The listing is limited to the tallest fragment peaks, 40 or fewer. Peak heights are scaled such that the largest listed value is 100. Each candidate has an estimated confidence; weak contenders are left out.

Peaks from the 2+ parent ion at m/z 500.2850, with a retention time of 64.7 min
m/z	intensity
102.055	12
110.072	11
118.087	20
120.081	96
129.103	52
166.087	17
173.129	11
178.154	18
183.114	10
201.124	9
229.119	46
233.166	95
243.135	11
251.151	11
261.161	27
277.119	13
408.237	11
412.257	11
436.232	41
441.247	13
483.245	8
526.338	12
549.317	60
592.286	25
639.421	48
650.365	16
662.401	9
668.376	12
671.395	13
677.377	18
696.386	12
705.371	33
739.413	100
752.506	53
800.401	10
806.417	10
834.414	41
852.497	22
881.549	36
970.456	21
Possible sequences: {"FLANLHITA": "secure, 99%"}
Modifications: none | Theoretical neutral mass: 998.5549 Da | Precursor error: +0.5 ppm | Matched intensity: 42% | Protein's organism: Homo sapiens | Order not fixed by the main ion series: N4-L5, I7-A9
Explained peaks:
110.072 → imm(H)
120.081 → imm(F)
233.166 → a2
261.161 → b2
412.257 → LANL internal
436.232 → ANLH internal
441.247 → y4
650.365 → y6-H2O
668.376 → y6
696.386 → b6
739.413 → y7
852.497 → y8

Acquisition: Species sampled: Homo sapiens. Recorded for this sample: strain: HCT116; material: colon cancer cells. No protease digestion was performed before the peptides were measured. The spectra were recorded on Orbitrap Fusion Lumos.